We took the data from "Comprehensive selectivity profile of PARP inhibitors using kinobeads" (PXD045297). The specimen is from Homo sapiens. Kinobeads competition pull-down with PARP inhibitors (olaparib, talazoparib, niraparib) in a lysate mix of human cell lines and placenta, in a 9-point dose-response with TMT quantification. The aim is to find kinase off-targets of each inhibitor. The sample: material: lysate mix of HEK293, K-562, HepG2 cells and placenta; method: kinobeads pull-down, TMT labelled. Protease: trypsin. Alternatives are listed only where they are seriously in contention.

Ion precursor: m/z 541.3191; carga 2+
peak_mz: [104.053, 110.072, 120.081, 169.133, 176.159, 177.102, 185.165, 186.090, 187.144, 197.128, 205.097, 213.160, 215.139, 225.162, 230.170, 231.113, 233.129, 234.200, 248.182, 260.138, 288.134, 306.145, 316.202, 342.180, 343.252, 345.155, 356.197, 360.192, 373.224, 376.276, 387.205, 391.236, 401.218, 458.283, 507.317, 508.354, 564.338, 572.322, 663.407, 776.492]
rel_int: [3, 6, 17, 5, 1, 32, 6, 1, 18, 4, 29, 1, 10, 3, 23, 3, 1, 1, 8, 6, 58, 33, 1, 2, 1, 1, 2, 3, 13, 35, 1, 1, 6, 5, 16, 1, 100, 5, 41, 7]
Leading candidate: GFTLVGMK[+229.1629] - near certain
Precursor error: +3.0 ppm
Matched intensity: 86%
Backbone bonds with an ion: 6 of 7
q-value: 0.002
Source protein: Nucleoside diphosphate kinase, mitochondrial (NME4, O00746)
Location: 65-72
Organism: Homo sapiens
Stretches of unproven order: G1-F2
Annotation: y1 (376.28), y2 (507.32), y3 (564.34), y4 (663.41), y5 (776.49), b2 (205.10), b3 (306.15), b3-H2O (288.13), b4-H2O (401.22), a2 (177.10), internal LV-CO (185.17), internal TL-CO (187.14), internal TL-H2O (197.13), internal LV (213.16), internal TL (215.14), Imm-M (104.05), Imm-F (120.08), intact tag (230.17)